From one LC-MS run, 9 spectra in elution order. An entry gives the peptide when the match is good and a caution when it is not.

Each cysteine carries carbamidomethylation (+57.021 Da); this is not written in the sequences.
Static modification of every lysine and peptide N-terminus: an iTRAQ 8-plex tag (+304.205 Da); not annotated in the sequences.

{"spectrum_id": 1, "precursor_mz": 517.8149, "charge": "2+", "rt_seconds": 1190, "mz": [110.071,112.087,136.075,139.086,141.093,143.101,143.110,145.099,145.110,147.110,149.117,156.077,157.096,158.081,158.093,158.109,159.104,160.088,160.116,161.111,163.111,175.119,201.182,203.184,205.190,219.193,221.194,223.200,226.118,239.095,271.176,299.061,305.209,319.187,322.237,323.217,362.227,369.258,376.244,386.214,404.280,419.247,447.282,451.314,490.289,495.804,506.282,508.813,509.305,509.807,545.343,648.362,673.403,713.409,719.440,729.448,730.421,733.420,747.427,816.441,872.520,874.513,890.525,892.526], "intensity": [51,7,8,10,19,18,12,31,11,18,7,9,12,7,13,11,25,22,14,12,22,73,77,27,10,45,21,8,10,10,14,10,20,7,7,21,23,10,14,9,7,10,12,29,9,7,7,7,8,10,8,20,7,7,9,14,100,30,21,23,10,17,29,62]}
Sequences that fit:
1. GQTGVIR | 70%
2. none of these | 30%
Marked peaks:
- y(1), 175.119
- y(5), 545.343
- y(6), 673.403
- b(1), 362.227
- b(2), 490.289
- b(4), 648.362
- b(5), 747.427
- y(1)-17, 158.093
- y(2)-17, 271.176
- y(3)-18, 369.258
- a(5), 719.440
- precursor-18^2, 508.813
- precursor-17^2, 509.305
- immonium R-17, 112.087
- precursor-17^2 13C, 509.807

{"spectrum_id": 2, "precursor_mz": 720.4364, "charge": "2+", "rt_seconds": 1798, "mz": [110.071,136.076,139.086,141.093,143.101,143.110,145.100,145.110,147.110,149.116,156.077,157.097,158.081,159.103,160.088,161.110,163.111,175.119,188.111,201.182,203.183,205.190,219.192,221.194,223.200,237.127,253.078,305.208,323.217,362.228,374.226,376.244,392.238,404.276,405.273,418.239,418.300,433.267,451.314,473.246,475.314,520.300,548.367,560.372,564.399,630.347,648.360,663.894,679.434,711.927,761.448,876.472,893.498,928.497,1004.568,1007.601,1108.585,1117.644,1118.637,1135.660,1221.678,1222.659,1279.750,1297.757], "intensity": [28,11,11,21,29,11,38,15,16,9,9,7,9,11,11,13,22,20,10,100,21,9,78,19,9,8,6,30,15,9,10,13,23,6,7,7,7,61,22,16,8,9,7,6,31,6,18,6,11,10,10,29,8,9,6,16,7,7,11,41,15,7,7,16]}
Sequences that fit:
1. GASGALDIK | 90%
Elemental formula: C49[13C]14H110N16[15N]2O19
Monoisotopic mass: 1438.8605 Da
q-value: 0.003
Marked peaks:
- y(1), 451.314
- y(2), 564.399
- y(3), 679.434
- y(7), 1007.601
- b(1), 362.228
- b(2), 433.267
- b(3), 520.300
- b(5), 648.360
- b(6), 761.448
- b(7), 876.472
- b(5)-18, 630.347
- a(2), 405.273
- precursor-17^2, 711.927

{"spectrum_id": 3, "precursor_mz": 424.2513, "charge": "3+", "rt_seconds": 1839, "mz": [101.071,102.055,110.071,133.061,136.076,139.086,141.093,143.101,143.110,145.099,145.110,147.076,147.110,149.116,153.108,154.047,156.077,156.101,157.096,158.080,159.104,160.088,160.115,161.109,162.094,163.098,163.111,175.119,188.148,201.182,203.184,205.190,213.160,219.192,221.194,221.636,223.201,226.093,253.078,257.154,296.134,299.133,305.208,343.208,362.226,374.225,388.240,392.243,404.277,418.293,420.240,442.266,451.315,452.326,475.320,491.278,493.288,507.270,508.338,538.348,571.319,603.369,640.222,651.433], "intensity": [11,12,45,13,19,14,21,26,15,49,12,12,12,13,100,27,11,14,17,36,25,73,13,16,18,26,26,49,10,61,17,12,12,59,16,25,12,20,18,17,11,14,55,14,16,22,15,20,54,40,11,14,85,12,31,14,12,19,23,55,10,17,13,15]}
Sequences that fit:
1. VAAGPLDAPR | 60%
2. none of these | 40%
Marked peaks:
- y(1), 175.119
- y(3), 343.208
- y(5), 571.319
- b(1), 404.277
- b(2), 475.320
- b(4), 603.369

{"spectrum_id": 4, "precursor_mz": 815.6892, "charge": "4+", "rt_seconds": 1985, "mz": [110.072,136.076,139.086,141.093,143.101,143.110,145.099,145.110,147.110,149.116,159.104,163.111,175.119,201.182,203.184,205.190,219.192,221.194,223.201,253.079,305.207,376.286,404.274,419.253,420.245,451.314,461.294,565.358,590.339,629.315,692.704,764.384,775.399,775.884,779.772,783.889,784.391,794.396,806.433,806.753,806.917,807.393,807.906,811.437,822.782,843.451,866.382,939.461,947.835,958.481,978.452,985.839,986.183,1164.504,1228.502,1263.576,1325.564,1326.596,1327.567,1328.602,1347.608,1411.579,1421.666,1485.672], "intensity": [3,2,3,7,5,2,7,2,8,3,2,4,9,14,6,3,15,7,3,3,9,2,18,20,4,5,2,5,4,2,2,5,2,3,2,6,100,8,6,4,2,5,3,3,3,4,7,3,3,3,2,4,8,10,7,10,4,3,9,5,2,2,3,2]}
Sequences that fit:
1. NPYDEPSRPGKPEIIDYDNK | 85%
2. none of these | 15%
Elemental formula: C124[13C]21H227N36[15N]3O45
Monoisotopic mass: 3258.7289 Da
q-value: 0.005
Marked peaks:
- y(1), 451.314
- y(2), 565.358
- y(4), 843.451
- y(5), 958.481
- y(15)^3, 779.772
- y(16)^3, 822.782
- y(19)^3, 947.835
- b(1), 419.253
- b(4), 794.396
- b(13)^3, 692.704
- b(16)^3, 806.433
- precursor-17^4, 811.437
- immonium Y, 136.076

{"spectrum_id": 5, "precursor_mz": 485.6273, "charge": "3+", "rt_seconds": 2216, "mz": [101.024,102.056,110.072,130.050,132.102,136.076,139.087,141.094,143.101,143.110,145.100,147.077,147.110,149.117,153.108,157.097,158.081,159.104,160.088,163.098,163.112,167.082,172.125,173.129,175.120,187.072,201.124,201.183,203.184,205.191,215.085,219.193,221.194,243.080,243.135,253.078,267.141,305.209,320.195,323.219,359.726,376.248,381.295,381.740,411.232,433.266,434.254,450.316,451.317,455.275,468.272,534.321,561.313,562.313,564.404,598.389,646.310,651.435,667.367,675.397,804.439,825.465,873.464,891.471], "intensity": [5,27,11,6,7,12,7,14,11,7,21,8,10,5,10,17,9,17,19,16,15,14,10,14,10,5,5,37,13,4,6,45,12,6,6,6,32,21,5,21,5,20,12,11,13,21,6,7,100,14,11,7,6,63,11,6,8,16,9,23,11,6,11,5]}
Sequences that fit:
1. DAALESLK | 60%
2. LQEESLK | 15%
3. none of these | 25%
Marked peaks under the best match:
- y(1), 451.317
- y(2), 564.404
- y(3), 651.435
- b(3), 562.313
- b(4), 675.397
- b(5), 804.439
- b(6), 891.471
- y(4)-18^2, 381.740
- b(6)-18, 873.464
- a(3), 534.321
- immonium E, 102.056

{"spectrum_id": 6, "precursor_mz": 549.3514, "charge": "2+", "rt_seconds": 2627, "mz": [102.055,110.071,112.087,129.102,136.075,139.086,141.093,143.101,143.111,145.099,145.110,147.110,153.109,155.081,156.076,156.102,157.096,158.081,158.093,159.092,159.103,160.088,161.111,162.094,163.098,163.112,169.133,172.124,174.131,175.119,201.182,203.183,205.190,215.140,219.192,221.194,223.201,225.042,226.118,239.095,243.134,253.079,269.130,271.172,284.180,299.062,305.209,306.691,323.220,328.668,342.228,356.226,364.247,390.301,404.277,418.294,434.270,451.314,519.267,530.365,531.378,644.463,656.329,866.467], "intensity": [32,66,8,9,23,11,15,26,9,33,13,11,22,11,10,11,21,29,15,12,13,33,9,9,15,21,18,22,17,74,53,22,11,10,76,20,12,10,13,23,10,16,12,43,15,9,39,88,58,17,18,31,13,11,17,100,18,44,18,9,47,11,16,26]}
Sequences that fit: not identified

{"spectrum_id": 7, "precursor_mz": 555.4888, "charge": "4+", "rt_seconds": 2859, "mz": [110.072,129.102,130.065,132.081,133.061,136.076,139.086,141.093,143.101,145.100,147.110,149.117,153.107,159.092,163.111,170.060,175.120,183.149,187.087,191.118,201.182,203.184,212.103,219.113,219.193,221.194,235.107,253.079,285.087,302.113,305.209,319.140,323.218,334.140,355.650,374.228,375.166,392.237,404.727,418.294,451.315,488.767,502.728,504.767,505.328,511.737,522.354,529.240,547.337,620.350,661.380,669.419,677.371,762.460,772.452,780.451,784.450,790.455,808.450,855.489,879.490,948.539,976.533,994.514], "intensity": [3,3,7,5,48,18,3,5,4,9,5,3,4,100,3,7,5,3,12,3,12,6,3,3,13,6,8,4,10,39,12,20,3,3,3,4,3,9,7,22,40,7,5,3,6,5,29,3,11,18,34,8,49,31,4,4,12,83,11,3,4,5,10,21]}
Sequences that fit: not identified

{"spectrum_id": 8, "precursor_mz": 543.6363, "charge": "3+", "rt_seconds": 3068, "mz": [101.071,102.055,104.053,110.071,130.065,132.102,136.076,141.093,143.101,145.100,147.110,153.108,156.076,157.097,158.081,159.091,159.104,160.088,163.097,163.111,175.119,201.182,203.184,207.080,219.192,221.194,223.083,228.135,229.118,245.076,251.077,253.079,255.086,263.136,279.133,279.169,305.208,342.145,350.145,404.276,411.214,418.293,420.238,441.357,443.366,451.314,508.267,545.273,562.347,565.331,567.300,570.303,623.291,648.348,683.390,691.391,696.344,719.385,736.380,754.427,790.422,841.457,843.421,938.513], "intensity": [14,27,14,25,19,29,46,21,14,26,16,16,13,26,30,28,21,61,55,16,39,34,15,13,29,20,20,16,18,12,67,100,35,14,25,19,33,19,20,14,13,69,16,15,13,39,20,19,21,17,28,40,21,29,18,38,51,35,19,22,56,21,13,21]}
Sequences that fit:
1. LSGEPSAIFTFR | 98%
Elemental formula: C68[13C]7H117N18[15N]O21
Monoisotopic mass: 1627.8877 Da
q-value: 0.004
Marked peaks:
- y(1), 175.119
- y(4), 570.303
- y(5), 683.390
- y(6), 754.427
- y(7), 841.457
- y(8), 938.513
- b(1), 418.293
- b(3), 562.347
- b(4), 691.391
- immonium E, 102.055

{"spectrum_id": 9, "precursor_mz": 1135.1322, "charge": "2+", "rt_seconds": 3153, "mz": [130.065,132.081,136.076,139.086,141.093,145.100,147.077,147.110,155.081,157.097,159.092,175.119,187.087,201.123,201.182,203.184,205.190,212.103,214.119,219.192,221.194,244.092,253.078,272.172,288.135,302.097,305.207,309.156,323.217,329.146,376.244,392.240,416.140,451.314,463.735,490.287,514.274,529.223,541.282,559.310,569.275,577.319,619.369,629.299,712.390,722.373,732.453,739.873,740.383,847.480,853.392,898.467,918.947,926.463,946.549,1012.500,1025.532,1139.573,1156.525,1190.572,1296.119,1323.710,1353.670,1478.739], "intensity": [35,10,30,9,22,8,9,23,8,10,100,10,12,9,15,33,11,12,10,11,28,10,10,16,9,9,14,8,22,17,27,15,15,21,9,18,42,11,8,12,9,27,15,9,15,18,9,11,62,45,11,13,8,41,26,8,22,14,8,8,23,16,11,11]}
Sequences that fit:
1. SLNLDVPTLAEMTEK | 80%
2. none of these | 20%
Marked peaks:
- y(1), 451.314
- y(9), 1323.710
- b(1), 392.240
- b(3), 619.369
- b(4), 732.453
- b(5), 847.480
- b(6), 946.549

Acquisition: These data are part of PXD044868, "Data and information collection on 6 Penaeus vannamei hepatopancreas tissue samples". Sample source (organism): Penaeus vannamei. Proteins were digested with trypsin. Which instrument? Q Exactive HF.